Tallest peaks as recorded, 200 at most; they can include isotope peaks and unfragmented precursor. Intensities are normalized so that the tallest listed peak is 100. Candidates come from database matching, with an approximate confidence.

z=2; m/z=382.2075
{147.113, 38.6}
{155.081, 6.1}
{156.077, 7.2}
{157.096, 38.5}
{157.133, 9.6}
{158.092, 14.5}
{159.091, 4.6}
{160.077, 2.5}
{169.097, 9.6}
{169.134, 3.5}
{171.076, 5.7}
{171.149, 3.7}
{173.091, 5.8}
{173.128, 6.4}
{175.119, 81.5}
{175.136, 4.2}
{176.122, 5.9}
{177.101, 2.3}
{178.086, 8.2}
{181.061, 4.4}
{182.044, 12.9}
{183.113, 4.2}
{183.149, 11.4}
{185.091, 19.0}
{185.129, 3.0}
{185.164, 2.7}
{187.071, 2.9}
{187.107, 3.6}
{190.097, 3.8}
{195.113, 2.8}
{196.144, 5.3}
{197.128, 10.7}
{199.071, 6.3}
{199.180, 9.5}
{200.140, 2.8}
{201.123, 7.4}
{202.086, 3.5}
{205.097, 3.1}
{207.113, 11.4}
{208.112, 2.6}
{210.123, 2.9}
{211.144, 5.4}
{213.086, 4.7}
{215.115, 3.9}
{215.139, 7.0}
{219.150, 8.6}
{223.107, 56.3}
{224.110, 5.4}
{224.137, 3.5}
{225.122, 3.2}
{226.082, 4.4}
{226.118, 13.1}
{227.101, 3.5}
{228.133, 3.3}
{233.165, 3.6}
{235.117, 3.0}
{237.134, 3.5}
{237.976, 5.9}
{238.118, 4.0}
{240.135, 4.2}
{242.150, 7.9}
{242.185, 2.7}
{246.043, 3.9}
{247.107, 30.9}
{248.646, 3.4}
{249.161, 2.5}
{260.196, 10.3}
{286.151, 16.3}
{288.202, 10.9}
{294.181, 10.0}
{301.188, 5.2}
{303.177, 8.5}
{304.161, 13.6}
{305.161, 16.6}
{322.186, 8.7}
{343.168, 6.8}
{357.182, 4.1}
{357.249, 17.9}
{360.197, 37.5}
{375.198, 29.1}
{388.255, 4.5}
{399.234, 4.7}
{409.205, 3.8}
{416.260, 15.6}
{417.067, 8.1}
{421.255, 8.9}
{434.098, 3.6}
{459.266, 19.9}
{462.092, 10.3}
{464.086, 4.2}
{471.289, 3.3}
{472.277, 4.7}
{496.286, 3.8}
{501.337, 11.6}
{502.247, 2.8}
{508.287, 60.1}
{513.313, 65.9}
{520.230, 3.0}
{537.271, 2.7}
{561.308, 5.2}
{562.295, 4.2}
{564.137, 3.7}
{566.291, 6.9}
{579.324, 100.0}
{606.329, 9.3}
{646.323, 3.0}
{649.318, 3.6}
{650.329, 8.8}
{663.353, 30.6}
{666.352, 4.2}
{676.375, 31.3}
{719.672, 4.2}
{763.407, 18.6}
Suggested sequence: SPASVFR
Assignment confidence: 99%
Modifications: none | Theoretical neutral mass: 762.4024 Da | Precursor mass error: -2.6 ppm | Share of listed intensity explained: 33% | Bonds covered: 6 of 6 | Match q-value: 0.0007 | Source protein: UPF0711 protein C18orf21 (C18orf21, Q32NC0) | Residues: 158-164 | Precursor neutral mass: 762.400 Da | Residues whose order the peaks leave open: none
Assigned peaks:
  175.12 y1 +R
  322.19 y2 +F
  421.26 y3 +V
  508.29 y4 +S
  579.32 y5 +A
  676.38 y6 +P
  185.09 b2 +SP
  158.09 y1-NH3
  305.16 y2-NH3
  561.31 y5-H2O
  562.30 y5-NH3
  238.12 b3-H2O
  157.10 a2
  228.13 a3
  763.41 p
  176.12 y1 M+1

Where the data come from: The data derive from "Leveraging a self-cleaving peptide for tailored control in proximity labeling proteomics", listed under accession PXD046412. Taxon: Homo sapiens. Recorded for this sample: material: cells; extract: streptavidin pull-down of biotinylated proteins. Proteolysis was carried out with trypsin. Spectrometer: Q Exactive HF. Multiply charged fragments may be listed at their singly charged m/z, since the data were charge-deconvoluted.